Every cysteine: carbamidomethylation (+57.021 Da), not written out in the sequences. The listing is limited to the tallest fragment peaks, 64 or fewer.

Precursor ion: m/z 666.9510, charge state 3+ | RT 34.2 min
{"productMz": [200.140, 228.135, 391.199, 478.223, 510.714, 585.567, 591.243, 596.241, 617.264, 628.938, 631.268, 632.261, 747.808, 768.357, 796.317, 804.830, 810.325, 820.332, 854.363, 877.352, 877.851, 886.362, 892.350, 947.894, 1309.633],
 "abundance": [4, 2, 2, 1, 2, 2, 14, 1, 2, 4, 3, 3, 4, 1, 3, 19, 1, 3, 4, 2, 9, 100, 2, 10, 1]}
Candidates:
#1 NIYNM(ox)NNVHDTAYYHN (confidence 90%)
Molecular formula: C86H119N25O29S; Monoisotopic mass: 1997.8326 Da; Matched intensity: 86%; Bond coverage: 7 of 15; From protein: Merozoite surface protein MSA180 (PF3D7_1014100, Q8IJQ4); Organism: Plasmodium falciparum; Measured neutral mass: 1997.831 Da; Stretches of unproven order: M5-N6, N7-V8, H9-A12, Y13-N16
Assignments: 200.14 [a2] | 228.14 [b2] | 391.20 [b3] | 510.71 [y8^2] | 591.24 [y14^3] | 596.24 [y4] | 617.26 [y10^2] | 628.94 [y15^3] | 747.81 [y12^2] | 796.32 [y13-NH3^2] | 804.83 [y13^2] | 854.36 [y14-CH4SO^2] | 877.35 [y14-H2O^2] | 877.85 [y14-NH3^2] | 886.36 [y14^2]

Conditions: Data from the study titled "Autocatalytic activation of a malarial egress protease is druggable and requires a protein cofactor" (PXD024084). Biological source: Plasmodium falciparum 3D7. Sample conditions: material: schizonts (in human erythrocytes); extract: anti-HA immunoprecipitate, SDS-PAGE gel band; fraction: gel band I. Cleaved with trypsin. Spectra were acquired by CID fragmentation; the instrument was Orbitrap Fusion Lumos.